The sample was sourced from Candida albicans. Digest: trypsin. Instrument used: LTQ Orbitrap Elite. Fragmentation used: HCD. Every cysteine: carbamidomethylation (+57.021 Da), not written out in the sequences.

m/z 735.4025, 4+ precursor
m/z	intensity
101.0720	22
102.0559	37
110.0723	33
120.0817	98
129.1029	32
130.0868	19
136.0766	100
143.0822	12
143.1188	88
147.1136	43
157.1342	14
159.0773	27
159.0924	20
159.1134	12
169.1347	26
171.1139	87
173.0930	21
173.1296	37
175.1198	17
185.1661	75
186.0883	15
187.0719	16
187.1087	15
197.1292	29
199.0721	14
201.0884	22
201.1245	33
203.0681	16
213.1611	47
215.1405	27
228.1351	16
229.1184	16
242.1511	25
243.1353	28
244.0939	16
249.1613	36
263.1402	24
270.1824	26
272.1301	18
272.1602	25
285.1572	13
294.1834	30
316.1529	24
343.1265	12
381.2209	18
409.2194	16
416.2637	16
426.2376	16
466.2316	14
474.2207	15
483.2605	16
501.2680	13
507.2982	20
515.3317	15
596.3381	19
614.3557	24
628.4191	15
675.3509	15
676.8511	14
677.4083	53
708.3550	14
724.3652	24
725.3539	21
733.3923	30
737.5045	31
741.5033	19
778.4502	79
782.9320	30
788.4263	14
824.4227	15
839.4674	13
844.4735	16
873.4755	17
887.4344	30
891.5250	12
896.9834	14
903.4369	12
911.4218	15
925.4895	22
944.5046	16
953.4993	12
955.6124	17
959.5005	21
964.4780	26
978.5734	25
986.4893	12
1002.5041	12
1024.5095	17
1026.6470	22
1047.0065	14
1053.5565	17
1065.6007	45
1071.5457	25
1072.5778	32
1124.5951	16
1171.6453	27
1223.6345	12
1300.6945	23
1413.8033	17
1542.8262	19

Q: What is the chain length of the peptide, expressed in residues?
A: The peptide has 30 residues.

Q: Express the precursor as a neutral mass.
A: The calculation (m/z − 1.00728) × 4 returns 2937.581 Da.

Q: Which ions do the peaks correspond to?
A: 120.0817 -> immonium F | 778.4502 -> y7 | 677.4083 -> y6 | 1065.6007 -> y10 | 147.1136 -> y1 | 102.0559 -> immonium E | 129.1029 -> y1-H2O | 294.1834 -> y2 | 197.1292 -> y3^2 | 159.0773 -> b2 | 978.5734 -> y9 | 272.1602 -> b3 | 242.1511 -> int AGI | 1071.5457 -> b12-H2O | 316.1529 -> int ESV | 614.3557 -> b7 | 507.2982 -> y4 | 130.0868 -> y1-NH3 | 596.3381 -> b7-H2O | 381.2209 -> y7-NH3^2 | 873.4755 -> b10 | 426.2376 -> b5-H2O | 483.2605 -> b6-H2O | 501.2680 -> b6 | 285.1572 -> int GIN | 891.5250 -> y8 | 1002.5041 -> b11

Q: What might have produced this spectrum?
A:
1) TGLTAGITSAESVVISDTGLSSLTGINVFK (99%)

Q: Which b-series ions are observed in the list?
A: b2, b3, b6, b7, b10 and b11.

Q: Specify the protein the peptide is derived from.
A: Ecm33p (ECM33, A0A1D8PCY4), residues 139 to 168.

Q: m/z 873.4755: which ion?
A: Peak at m/z 873.4755, assigned b10: the first 10 residues (TGLTAGITSA), charge 1+.

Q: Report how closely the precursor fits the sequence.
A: We calculate m/z 735.3959, so the error is +8.9 ppm.